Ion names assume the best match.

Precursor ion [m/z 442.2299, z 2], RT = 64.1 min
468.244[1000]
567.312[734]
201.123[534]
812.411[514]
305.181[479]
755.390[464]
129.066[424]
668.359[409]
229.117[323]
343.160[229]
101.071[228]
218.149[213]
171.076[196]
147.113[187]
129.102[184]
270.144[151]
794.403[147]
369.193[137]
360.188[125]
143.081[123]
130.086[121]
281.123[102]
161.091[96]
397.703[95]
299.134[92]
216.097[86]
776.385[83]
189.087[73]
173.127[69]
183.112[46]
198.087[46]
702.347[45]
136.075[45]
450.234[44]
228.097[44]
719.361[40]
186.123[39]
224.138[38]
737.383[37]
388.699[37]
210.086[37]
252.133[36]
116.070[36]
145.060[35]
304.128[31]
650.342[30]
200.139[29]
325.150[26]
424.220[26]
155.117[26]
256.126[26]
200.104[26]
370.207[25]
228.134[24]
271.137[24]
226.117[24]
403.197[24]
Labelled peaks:
ion	m/z
a2	101.071
b2	129.066
y1-H2O	129.102
y1-NH3	130.086
immonium Y	136.075
internal GS	145.060
y1	147.113
internal ST-CO	161.091
internal ST-H2O	171.076
internal ST	189.087
b3-H2O	198.087
y2-H2O	200.139
y2-NH3	201.123
b3	216.097
y2	218.149
b4-H2O	299.134
y3	305.181
y7-H2O 2+	369.193
y8-H2O 2+	397.703
y4-H2O	450.234
y4	468.244
y5	567.312
y6-H2O	650.342
y6	668.359
y7-H2O	737.383
y7	755.390
y8-H2O	794.403
y8	812.411
Call: AGSTVYSAK (99%)
Error: +0.6 ppm
Explained intensity: 78%
Cleavages seen: 8 of 8
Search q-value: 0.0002
Taxon: Vibrio cholerae
Order not shown by the fragments: none

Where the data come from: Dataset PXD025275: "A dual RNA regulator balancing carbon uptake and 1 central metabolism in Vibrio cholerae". The biological material was derived from Vibrio cholerae O1 biovar El Tor str. N16961. Anti-FLAG co-immunoprecipitation from mid-log LB cultures; SP3 cleanup, reduction, alkylation, trypsin digestion; nanoLC on Acclaim PepMap C18 (50 cm) coupled to Q Exactive Plus; Proteome Discoverer SequestHT search. Sample details: material: cell lysate immunoprecipitate; genotype: wild type with SPA-tagged vcdP over-expression plasmid; treatment: anti-FLAG pull-down; medium: LB; time: mid-log phase. Cleaved with trypsin. Peptides were fragmented with HCD and the spectra were recorded on Q Exactive Plus.